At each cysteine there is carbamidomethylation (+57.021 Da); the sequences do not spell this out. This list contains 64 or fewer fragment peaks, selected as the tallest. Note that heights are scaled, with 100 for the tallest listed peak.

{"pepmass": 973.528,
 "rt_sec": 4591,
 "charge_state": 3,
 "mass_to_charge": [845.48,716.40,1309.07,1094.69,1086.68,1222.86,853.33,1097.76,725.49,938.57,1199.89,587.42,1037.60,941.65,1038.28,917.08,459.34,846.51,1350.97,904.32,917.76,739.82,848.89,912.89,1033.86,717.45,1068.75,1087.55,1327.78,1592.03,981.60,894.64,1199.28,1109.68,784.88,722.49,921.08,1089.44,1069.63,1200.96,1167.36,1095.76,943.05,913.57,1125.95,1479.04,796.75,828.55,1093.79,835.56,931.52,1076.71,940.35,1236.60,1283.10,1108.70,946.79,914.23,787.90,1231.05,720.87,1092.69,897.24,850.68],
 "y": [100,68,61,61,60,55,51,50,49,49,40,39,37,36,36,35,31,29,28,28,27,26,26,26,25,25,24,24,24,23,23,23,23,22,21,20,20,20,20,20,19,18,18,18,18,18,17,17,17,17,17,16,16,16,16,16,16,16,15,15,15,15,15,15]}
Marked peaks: 459.34 [y3], 587.42 [y4], 716.40 [y5], 717.45 [y5 isotope], 720.87 [y11++], 725.49 [b6], 739.82 [b12++], 784.88 [y12++], 796.75 [b13++], 835.56 [b7-H2O], 845.48 [y6], 846.51 [y6 isotope], 848.89 [y13++], 917.08 [b15++], 981.60 [b8], 1033.86 [y16++], 1037.60 [b17++], 1076.71 [b9-H2O], 1086.68 [y8], 1087.55 [y8 isotope], 1094.69 [b9], 1095.76 [b9 isotope], 1097.76 [y17++], 1199.89 [y9], 1200.96 [y9 isotope], 1222.86 [b10], 1231.05 [b20++], 1283.10 [y20++], 1309.07 [b21++], 1327.78 [y10], 1592.03 [b13]
Likeliest peptide: LQLEQIQQLQQQLQLQLEEQK[+27.9949]QR [probable]
PTMs: formylation on K21; Formula: C125H212N38O42; Share of listed intensity explained: 59%; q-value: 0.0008; Protein match: Protein bassoon (Bsn, O88737); Location: 2458-2480; Precursor neutral mass: 2917.562 Da; Order not fixed by the main ion series: L1-L3, E4-I6, Q16-L17, Q22-R23

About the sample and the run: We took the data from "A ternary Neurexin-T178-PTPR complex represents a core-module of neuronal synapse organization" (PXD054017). The study's record names Mus musculus and Rattus norvegicus. Experimental condition: material: brain membrane fraction; treatment: affinity purification with anti-RTN4R; method: Orbitrap Elite, CID top10. Peptides were produced with trypsin as the protease. Fragment masses are of low resolution, good to about 0.5 m/z.